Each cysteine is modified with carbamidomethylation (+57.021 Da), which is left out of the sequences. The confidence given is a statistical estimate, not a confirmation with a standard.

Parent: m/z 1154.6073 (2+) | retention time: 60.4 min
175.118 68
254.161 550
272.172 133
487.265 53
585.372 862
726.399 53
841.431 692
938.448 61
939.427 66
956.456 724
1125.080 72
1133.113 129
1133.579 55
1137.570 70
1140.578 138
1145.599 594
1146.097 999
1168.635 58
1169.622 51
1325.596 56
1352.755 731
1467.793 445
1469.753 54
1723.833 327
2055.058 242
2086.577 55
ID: RPSAWKDDALPQSVGDVTLPR
Assignment confidence: high, 90%
Calculated monoisotopic mass: 2307.1971 Da; Intensity explained: 92%; Backbone bonds with an ion: 8 of 20; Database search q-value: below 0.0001; Source protein: Vegetative protein (MXAN_7355, Q1CVW0); Residues: 139-159; Species: Myxococcus xanthus; Observed mass: 2307.200 Da; Stretches of unproven order: R1-P2, S3-K6, A9-L10, P11-D16, V17-L19
Fragment matches: y1 175.118 | y2 272.172 | y5 585.372 | y11 1168.635 | y13 1352.755 | y14 1467.793 | y19 2055.058 | b2 254.161 | b6 726.399 | b7 841.431 | b8 956.456 | b10 1140.578 | b16 1723.833 | b8-H2O 938.448 | b8-NH3 939.427 | parent-H2O^2 1145.599 | parent-NH3^2 1146.097

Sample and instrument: The sample was sourced from Myxococcus xanthus DK 1622. The sample: strain: DK1622 derivative. Digestion protease: trypsin. Mass spectrometer: Q Exactive.